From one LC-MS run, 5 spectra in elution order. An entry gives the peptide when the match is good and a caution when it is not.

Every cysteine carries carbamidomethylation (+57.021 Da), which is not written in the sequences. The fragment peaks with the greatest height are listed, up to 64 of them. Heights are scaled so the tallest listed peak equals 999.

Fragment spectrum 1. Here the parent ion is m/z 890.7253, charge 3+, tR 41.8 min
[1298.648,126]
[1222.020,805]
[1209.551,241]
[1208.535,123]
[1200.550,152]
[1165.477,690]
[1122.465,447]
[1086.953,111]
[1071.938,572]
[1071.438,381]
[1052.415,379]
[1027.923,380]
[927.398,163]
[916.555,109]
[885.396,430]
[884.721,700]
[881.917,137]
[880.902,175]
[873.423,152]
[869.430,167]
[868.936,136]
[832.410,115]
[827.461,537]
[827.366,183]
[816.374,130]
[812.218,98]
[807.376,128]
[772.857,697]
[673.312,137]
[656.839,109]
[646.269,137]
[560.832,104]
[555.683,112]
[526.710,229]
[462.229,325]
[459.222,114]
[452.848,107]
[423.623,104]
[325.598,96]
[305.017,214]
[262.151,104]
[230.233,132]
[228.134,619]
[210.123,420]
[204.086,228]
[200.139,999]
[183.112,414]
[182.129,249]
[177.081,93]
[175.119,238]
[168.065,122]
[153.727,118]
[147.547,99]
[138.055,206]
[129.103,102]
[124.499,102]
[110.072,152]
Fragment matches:
y1 +R	175.12
y2 +S	262.15
y4 +AE	462.23
y9	1052.42
y9++	526.71
y18++	1027.92
y19++ +S	1071.44
y21++ +ST	1165.48
y22++ +I	1222.02
b2 +QV	228.13
b2-H2O	210.12
a2	200.14
p-H2O+++	884.72
y19++ 13C	1071.94
Likeliest peptide: QVISTSSDAESREEVPMCSDAESR (0.90)
Chemical formula: C104H172N32O46S2; Monoisotopic mass: 2669.1545 Da; Precursor error: -0.2 ppm; Share of listed intensity explained: 47%; Order not shown by the fragments: Q1-V2, S4-T5, S7-V15, P16-D20, A21-E22

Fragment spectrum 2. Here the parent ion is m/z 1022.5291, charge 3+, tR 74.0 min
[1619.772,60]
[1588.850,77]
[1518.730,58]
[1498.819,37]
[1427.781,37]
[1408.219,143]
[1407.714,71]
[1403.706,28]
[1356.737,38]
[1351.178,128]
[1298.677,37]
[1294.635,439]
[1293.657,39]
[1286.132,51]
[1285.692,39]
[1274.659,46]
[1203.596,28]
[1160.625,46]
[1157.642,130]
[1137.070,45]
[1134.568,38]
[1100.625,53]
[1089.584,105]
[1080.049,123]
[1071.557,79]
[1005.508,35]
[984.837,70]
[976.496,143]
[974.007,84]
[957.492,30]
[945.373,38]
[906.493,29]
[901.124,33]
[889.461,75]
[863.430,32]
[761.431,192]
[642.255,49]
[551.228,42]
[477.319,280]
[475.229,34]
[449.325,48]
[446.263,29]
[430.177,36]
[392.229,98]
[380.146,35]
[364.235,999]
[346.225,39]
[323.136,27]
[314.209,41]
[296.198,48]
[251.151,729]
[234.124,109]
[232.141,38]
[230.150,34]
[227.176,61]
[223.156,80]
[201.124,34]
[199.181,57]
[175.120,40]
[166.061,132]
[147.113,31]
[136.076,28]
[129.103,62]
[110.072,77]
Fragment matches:
y1 +R	175.12
y2 +G	232.14
y7	761.43
y10 +PNK	1100.63
y11 +G	1157.64
y12 +Q	1285.69
y13 +A	1356.74
y14 +A	1427.78
y15 +A	1498.82
y19++	974.01
y21++ +PD	1080.05
y22++ +N	1137.07
y25++ +PSM	1294.64
y26++ +L	1351.18
y26+++	901.12
y27++ +I	1407.71
b2 +IH	251.15
b3 +I	364.24
b4 +L	477.32
b8	906.49
y25-NH3++	1286.13
b3-H2O	346.23
b8-NH3	889.46
b15-H2O	1619.77
b27-H2O++	1408.22
a2	223.16
a4	449.33
internal IL-CO	199.18
internal IL	227.18
internal PSMN	430.18
internal PSMNPD	642.26
immonium H	110.07
immonium Y	136.08
Likeliest peptide: IHILPSMNPDGYEVAAAQGPNKPGYLVGR with an M+1 precursor (0.90)
Chemical formula: C137H214N38O40S; Monoisotopic mass: 3063.5600 Da; Share of listed intensity explained: 72%; Order not shown by the fragments: I1-H2, P5-M7, P9-D10, G11-V14, P20-K22, P23-V27

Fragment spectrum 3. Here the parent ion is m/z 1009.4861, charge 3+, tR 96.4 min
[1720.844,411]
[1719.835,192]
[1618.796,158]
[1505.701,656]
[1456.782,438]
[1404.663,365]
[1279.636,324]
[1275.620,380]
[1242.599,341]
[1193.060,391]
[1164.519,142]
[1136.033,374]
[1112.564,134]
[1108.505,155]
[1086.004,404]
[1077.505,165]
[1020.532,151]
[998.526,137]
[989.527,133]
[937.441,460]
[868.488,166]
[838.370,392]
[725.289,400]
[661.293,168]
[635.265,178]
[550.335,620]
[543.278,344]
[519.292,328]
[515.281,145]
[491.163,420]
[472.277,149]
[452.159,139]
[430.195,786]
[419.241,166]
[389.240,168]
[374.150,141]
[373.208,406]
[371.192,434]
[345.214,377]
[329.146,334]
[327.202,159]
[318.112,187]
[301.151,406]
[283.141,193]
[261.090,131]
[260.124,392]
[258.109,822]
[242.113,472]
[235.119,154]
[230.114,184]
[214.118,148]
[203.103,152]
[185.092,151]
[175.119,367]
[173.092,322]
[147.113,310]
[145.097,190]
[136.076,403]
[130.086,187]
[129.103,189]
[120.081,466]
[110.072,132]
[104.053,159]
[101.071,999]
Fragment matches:
y1 +K	147.11
y3 +LE	389.24
y7	868.49
y9 +DE	1112.56
y10 +Y	1275.62
y11 +E	1404.66
y12 +T	1505.70
y13 +L	1618.80
y14 +T	1719.84
y17++ +CYQ	1086.00
y19++ +N[Deamidated]V	1193.06
b2 +TA	173.09
b3 +Q	301.15
b4 +E	430.20
b5 +I	543.28
y1-H2O	129.10
y1-NH3	130.09
b3-H2O	283.14
a2	145.10
a5	515.28
internal AQE	329.15
internal QEI	371.19
internal CYQ	452.16
immonium Q	101.07
immonium H	110.07
immonium Y	136.08
Likeliest peptide: TAQEIVN[Deamidated]VCYQTLTEYDEHLTQLEK (0.60) / TAQEIVNVCYQTLTEYDEHLTQLEK with an M+1 precursor (0.25) / TAQEIVNVCYQ[Deamidated]TLTEYDEHLTQLEK (0.10)

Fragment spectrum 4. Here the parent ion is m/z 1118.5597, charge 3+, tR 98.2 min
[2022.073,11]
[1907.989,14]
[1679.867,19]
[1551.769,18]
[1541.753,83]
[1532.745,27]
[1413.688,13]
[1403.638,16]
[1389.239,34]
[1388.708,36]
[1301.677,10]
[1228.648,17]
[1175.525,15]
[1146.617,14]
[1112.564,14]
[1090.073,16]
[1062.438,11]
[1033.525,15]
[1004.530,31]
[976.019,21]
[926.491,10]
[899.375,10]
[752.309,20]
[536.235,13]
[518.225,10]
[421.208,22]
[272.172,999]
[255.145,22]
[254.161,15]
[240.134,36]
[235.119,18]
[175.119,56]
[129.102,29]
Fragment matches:
y1 +R	175.12
y2 +P	272.17
y16++	976.02
y17++ +D	1033.53
y18++ +L	1090.07
y19++ +I	1146.62
y21++ +FY	1301.68
b3 +EKY	421.21
b4 +D	536.24
b6 +TD	752.31
b7 +F	899.38
b8 +Y	1062.44
b9 +I	1175.53
b11 +LD	1403.64
b25++	1541.75
y2-H2O	254.16
y2-NH3	255.15
b2-H2O	240.13
b4-H2O	518.23
b25-H2O++	1532.75
p-H2O+++	1112.56
Likeliest peptide: EKYDTDFYILDKYPLAVRPFYTMPDPR (0.90)
Chemical formula: C158H229N35O44S; Monoisotopic mass: 3352.6478 Da; Precursor error: +2.8 ppm; Share of listed intensity explained: 85%; Order not shown by the fragments: E1-Y3, T5-D6, K12-D25

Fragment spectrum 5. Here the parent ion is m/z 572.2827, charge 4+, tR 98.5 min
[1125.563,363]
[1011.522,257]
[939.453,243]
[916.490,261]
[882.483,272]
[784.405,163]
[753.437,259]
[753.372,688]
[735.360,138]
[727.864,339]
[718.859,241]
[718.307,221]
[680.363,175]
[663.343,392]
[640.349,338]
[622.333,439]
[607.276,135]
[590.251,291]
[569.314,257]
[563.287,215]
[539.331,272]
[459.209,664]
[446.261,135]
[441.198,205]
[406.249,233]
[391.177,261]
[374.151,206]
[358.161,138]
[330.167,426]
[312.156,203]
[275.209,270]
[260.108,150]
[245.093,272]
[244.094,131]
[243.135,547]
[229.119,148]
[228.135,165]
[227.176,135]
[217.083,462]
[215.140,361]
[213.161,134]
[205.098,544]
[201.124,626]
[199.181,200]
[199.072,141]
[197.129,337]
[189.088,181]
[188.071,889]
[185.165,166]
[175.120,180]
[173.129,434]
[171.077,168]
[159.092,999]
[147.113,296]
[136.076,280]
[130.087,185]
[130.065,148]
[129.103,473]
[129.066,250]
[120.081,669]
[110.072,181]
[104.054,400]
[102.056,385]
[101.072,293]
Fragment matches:
y1 +K	147.11
y2 +K	275.21
y3 +M	406.25
y4 +Y	569.31
y5 +A	640.35
y6 +L	753.44
y7 +E	882.48
y8 +E	1011.52
y9 +N	1125.56
y9++	563.29
y11++ +SL	663.34
y12++ +E	727.86
y13++ +I	784.41
b2 +TD	217.08
b3 +L	330.17
b4 +E	459.21
b5 +M	590.25
b6 +Q	718.31
y1-H2O	129.10
y1-NH3	130.09
y12-H2O++	718.86
b2-H2O	199.07
b3-H2O	312.16
b4-H2O	441.20
a2	189.09
internal DLE	358.16
immonium Q	101.07
immonium E	102.06
immonium M	104.05
immonium Y	136.08
Likeliest peptide: TDLEMQIESLNEELAYMKK with an M+1 precursor (0.90)
Chemical formula: C98H161N23O35S2; Monoisotopic mass: 2284.0967 Da; Share of listed intensity explained: 45%; Order not shown by the fragments: T1-D2, S9-L10

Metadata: Taxon: Homo sapiens. The sample: material: bladder tissue; method: LC-MS/MS, Q Exactive HF. Digestion protease: trypsin. Fragmentation: HCD.